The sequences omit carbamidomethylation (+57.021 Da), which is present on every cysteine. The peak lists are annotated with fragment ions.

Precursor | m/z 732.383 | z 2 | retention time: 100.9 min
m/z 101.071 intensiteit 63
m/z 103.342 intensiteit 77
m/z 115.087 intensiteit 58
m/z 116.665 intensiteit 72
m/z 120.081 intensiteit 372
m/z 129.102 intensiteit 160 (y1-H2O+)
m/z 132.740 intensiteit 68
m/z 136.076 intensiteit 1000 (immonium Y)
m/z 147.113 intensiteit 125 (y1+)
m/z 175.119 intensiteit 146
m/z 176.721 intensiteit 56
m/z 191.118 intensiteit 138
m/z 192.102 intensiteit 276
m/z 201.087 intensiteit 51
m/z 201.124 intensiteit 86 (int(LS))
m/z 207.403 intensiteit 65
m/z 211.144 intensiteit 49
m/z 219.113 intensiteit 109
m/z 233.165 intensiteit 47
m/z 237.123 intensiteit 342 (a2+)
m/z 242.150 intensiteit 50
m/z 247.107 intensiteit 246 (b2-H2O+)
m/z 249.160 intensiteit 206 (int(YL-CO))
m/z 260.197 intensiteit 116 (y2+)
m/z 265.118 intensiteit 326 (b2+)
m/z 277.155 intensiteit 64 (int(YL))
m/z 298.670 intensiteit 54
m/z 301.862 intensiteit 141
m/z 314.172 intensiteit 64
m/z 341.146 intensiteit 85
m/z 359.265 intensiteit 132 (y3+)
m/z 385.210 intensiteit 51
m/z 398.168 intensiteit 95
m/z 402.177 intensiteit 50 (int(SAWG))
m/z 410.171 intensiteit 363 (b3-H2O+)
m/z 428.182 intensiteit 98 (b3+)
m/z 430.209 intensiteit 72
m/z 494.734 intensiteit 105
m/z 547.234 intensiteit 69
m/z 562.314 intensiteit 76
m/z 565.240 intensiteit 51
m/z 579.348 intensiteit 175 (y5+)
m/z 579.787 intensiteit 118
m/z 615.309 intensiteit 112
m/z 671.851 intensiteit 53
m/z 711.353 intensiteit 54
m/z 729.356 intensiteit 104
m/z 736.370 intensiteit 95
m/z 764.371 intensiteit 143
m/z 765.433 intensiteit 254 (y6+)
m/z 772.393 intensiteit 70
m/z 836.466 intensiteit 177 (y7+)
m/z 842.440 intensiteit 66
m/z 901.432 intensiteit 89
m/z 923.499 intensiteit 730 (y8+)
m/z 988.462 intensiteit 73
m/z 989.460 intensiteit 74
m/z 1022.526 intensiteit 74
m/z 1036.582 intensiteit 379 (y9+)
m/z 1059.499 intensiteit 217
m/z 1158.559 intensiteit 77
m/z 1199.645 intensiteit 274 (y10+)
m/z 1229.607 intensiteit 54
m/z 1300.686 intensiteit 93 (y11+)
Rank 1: YTYLSAWGYVLK
Match confidence: 99%
Competing matches: none found
PTMs: none
Monoisotopic mass: 1462.7497 Da
Explained intensity: 57%
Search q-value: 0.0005
Residues whose order the peaks leave open: G8-Y9

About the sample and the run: Digest: trypsin. The instrument in this experiment was Q Exactive HF.